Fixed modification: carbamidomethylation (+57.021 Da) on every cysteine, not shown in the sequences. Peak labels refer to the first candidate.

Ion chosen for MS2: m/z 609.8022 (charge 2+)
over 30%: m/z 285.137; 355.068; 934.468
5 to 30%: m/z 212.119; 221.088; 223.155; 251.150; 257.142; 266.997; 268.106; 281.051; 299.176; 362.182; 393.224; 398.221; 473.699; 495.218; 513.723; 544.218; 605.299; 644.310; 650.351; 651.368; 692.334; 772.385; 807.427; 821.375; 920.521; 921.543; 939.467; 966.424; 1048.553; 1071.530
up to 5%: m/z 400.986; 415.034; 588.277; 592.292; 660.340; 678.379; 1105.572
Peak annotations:
| m/z | ion |
|---|---|
| 223.155 | int. HL-CO |
| 251.150 | int. HL |
| 257.142 | a2 |
| 285.137 | b2 |
| 393.224 | y3 |
| 398.221 | b3 |
| 588.277 | y5-NH3 |
| 605.299 | y5 |
| 692.334 | y6 |
| 821.375 | y7 |
| 934.468 | y8 |
| 1071.530 | y9 |
Likeliest peptide: FHLESPDAFR
Match confidence: almost certain
PTMs: none
Mass error: +5.7 ppm
Backbone bonds with an ion: 6 of 9
Neutral mass: 1217.590 Da

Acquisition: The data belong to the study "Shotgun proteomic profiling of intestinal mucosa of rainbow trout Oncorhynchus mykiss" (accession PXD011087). The biological material was derived from Oncorhynchus mykiss. The sample: material: posterior intestinal mucosa; treatment: Yersinia ruckeri biotype 2 (A7959-11) bath exposure; time: 3 days post exposure; extract: FASP tryptic digest. Proteolysis was carried out with trypsin. Acquired on TripleTOF 5600.